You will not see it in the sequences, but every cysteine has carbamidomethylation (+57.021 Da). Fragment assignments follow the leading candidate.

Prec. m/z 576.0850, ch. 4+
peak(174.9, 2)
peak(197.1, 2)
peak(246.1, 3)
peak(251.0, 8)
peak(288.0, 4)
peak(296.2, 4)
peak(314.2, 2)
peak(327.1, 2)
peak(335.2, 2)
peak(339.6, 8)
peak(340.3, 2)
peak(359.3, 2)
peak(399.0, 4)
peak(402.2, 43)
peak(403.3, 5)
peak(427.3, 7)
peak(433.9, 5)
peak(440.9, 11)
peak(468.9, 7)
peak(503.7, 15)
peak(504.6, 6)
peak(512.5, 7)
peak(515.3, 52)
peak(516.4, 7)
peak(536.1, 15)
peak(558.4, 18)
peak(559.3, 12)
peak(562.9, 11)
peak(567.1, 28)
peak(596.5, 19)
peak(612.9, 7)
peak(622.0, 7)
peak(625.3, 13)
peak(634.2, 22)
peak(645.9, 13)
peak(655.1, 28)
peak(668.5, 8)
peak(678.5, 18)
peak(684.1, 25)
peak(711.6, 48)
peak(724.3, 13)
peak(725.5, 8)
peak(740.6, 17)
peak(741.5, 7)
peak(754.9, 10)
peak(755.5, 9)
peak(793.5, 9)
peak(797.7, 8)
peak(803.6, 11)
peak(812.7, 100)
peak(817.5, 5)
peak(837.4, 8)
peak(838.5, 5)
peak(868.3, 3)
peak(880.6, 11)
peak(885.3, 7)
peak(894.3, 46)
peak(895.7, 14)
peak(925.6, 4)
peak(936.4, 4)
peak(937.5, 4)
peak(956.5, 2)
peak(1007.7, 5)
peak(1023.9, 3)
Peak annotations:
- y3 +NLR, 402.2
- y4 +L, 515.3
- y5 +Y, 678.5
- y6 +D, 793.5
- y7 +S, 880.6
- y7 2+, 440.9
- y14 2+, 817.5
- b6, 668.5
- b8 +NI, 895.7
- b9 +K, 1023.9
- b9 2+, 512.5
- b12 2+ +PST, 655.1
- b13 2+ +L, 711.6
- b14 2+ +S, 754.9
- b15 2+ +D, 812.7
- b16 2+ +Y, 894.3
- b17 3+ +L, 634.2
- b18 2+ +N, 1007.7
- b3-NH3, 296.2
- b12-H2O 2+, 645.9
- b15-H2O 2+, 803.6
- y3 iso1, 403.3
- y4 iso1, 516.4
Peptide call: KLAELINIKPSTLSDYLNLR
Estimated probability: 99%
Modified residues: none | Formula: C104H177N27O31 | Matched intensity: 59% | Bonds covered: 10 of 19 | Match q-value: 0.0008 | From protein: Phage cI-like repressor (NWMN_1921, A0A0H3KDZ7) | Protein positions: 26-45 | Order not shown by the fragments: K1-I6, N7-I8, P10-T12, L19-R20

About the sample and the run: The sample originates from Staphylococcus aureus subsp. aureus str. Newman. Proteins were cut into peptides with trypsin. MS2 resolution: low (0.5 m/z tolerance).